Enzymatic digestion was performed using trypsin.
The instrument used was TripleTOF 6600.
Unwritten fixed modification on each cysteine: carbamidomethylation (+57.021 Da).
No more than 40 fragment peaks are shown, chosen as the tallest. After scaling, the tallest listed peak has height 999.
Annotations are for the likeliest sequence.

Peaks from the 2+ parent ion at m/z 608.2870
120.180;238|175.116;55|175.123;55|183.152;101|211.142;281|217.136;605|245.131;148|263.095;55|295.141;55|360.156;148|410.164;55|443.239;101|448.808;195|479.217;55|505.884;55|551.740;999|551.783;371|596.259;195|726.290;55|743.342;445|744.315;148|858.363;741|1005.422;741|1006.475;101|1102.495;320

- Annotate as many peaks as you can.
  175.116 y1 | 596.259 y4 | 743.342 y5 | 858.363 y6 | 1005.422 y7 | 1102.495 y8 | 551.740 y8++ | 211.142 b2 | 726.290 y5-NH3 | 183.152 a2 | 217.136 int. PF-CO | 245.131 int. PF | 295.141 int. FF | 360.156 int. PFD | 410.164 int. FDF

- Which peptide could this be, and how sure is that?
  IPFDFFCNR
Reliability: secure, 99%

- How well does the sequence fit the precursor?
  Since the calculated m/z is 608.2844, the error works out to +4.3 ppm.

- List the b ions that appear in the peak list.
  b2.

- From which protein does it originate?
  GDSL esterase/lipase (VitviT2T_020796, A0ABY9D514), residues 367 to 375 (shared; other genes: 2).